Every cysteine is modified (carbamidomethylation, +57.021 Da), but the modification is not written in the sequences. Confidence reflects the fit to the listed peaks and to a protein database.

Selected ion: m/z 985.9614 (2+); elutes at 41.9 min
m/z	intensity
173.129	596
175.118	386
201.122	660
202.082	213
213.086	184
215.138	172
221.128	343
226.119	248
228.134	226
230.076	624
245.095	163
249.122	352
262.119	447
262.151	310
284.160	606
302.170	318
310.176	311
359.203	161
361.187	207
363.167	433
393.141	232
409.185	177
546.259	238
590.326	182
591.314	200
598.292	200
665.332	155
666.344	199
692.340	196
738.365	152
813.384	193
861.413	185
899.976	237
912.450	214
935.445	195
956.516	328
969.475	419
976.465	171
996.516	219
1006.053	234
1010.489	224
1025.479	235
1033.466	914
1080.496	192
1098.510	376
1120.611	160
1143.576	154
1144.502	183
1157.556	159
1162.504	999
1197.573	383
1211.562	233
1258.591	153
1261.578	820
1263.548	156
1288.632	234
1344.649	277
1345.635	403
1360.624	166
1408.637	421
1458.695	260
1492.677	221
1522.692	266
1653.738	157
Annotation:
  310.176 y2 +YK
  666.344 y5 +NEL
  813.384 y6 +M(+15.99)
  1033.466 y8 +GY
  1162.504 y9 +E
  1261.578 y10 +V
  1408.637 y11 +F
  1522.692 y12 +N
  201.122 b2 +SI
  302.170 b3 +T
  912.450 y7-CH4SO
  1098.510 y9-CH4SO
  1144.502 y9-H2O
  1197.573 y10-CH4SO
  1344.649 y11-CH4SO
  1458.695 y12-CH4SO
  284.160 b3-H2O
  546.259 b5-NH3
  692.340 b6-H2O
  173.129 a2
  361.187 internal-NFV
  363.167 internal-TFN
  409.185 internal-FNF
Putative IDs: {"SITFNFVEGYM(+15.99)NELYK": "99%"}
Modifications: oxidation on M11 | Formula: C91H131N19O28S | Theoretical neutral mass: 1969.9132 Da | Share of listed intensity explained: 49% | Bond coverage: 10 of 15 | Measured neutral mass: 1969.908 Da | Stretches of unproven order: S1-I2, G9-Y10, N12-L14, Y15-K16

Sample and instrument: Species of origin: Nicotiana benthamiana. The study asks how TOR kinase regulates the chloroplast ppGpp synthase RSH3. Proteomic runs in Nicotiana benthamiana leaves test proximity labelling of proteins by TurboID-LST8 against a TurboID-YFP control (with or without co-expressed RSH3-GFP, 30 min or 2 h biotin). They also map phosphosites on immunoprecipitated RSH3 N-terminal region-GFP after TOR inhibition with AZD-8055 or a mock control. Conditions of this sample: material: leaf; treatment: biotin labelling; time: 2 h; extract: streptavidin enrichment of biotinylated proteins. Peptides were generated by digestion with trypsin. Fragmentation by HCD; spectra measured on Q Exactive.